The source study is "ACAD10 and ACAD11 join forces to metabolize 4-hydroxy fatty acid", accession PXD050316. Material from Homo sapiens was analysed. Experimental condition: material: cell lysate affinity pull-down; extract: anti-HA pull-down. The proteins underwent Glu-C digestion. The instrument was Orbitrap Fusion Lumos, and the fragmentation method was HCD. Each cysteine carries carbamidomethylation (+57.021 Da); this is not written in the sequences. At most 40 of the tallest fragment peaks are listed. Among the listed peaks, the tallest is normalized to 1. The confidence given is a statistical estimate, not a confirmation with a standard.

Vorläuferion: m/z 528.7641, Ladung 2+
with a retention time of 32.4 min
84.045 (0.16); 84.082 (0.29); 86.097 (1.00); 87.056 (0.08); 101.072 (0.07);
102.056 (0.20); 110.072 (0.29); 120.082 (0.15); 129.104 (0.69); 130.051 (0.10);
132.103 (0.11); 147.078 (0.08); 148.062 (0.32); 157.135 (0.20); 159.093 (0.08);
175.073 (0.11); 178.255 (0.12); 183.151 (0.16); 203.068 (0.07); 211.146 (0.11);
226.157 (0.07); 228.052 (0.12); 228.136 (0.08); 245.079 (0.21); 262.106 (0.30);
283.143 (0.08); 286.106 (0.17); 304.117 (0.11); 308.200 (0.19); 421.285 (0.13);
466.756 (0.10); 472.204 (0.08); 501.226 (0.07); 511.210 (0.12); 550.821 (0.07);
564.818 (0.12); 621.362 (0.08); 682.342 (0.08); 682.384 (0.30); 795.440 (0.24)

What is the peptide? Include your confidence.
{"SSEAPPLINE": "99%"}

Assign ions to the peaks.
imm L/I at 86.097, y1+ at 148.062, y6+ at 682.384, y2+ at 262.106, b8+ at 795.440, y2-NH3+ at 245.079, imm E at 102.056, internal-PPL at 308.200, b3-H2O+ at 286.106, imm E-H2O at 84.045, internal-PL-CO at 183.151, internal-PPLI at 421.285, b2+ at 175.073, b3+ at 304.117, internal-PL at 211.146, y1-H2O+ at 130.051, b5+ at 472.204, internal-IN at 228.136, imm N at 87.056, b7+ at 682.342, a2+ at 147.078

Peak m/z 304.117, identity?
That peak, m/z 304.117, is b3+: the first 3 residues (SSE), charge 1+.